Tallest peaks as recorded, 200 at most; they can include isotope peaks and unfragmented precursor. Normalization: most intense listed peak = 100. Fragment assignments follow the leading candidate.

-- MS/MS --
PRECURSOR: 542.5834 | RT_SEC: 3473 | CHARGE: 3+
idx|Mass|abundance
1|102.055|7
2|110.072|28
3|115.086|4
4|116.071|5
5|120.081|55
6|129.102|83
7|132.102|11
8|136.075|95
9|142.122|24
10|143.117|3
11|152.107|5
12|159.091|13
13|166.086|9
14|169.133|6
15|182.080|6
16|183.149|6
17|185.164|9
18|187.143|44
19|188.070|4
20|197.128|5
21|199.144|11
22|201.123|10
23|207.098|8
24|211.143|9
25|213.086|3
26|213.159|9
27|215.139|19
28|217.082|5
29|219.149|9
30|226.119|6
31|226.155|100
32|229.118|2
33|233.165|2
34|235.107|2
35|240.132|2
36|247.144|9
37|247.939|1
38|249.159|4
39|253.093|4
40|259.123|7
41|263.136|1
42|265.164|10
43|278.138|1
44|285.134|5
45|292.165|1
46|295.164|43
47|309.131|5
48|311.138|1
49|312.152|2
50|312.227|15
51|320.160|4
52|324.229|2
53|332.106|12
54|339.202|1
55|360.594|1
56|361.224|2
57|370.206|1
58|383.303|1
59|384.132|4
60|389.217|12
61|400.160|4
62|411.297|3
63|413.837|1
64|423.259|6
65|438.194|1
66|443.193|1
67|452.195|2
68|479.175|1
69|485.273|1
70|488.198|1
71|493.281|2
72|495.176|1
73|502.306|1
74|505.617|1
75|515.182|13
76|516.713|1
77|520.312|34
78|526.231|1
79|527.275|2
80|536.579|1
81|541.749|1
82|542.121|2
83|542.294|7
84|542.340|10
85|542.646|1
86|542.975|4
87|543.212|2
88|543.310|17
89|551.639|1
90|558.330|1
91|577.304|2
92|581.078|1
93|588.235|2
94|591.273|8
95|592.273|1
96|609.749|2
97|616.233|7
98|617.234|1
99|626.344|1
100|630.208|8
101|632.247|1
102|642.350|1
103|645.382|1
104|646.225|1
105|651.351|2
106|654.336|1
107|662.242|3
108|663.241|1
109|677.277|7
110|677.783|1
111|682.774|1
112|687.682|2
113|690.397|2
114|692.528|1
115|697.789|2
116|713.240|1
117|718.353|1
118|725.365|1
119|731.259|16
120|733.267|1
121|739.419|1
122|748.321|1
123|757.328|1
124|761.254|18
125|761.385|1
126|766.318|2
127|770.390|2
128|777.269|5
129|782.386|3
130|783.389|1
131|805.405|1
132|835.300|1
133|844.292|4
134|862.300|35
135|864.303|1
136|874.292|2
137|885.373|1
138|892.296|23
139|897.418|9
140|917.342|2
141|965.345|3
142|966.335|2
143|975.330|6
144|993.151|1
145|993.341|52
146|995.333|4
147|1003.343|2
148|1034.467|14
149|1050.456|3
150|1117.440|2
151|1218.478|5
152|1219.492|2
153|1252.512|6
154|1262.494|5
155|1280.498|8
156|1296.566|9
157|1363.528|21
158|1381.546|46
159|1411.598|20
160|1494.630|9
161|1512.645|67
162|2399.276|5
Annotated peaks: y1 = 132.102, y2 = 295.164, y3 = 423.259, y4 = 520.312, y5 = 651.351, y6 = 782.386, y7 = 897.418, y8 = 1034.467, y9(2+) = 591.273, y10 = 1296.566, y11 = 1411.598, y12 = 1512.645, b2 = 215.139, b8(2+) = 488.198, b12 = 1494.630, y11-NH3(2+) = 697.789, b2-H2O = 197.128, b3-H2O = 312.152, a2 = 187.143, precursor-H2O(3+) = 536.579, internal TDD = 332.106, internal HDM = 384.132, internal PKY = 389.217, internal DFH = 400.160, internal TDDF = 479.175, Imm-H = 110.072, Imm-F = 120.081, Imm-Y = 136.075, y6 isotope = 783.389
Candidates, best first:
1. ITDDFHDMMPKYL | 99%
Elemental formula: C73H108N16O22S2
Precursor error: +1.1 ppm
Explained intensity: 38%
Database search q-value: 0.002
Source protein: Endoplasmin (Hsp90b1, P08113)
Species: Mus musculus
Measured neutral mass: 1624.728 Da

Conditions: Biological source: Mus musculus. The sample: extract: 80% acetonitrile supernatant, HLB solid phase extraction, reduced and alkylated peptides. Digestion enzyme: none used. Instrument = Q Exactive.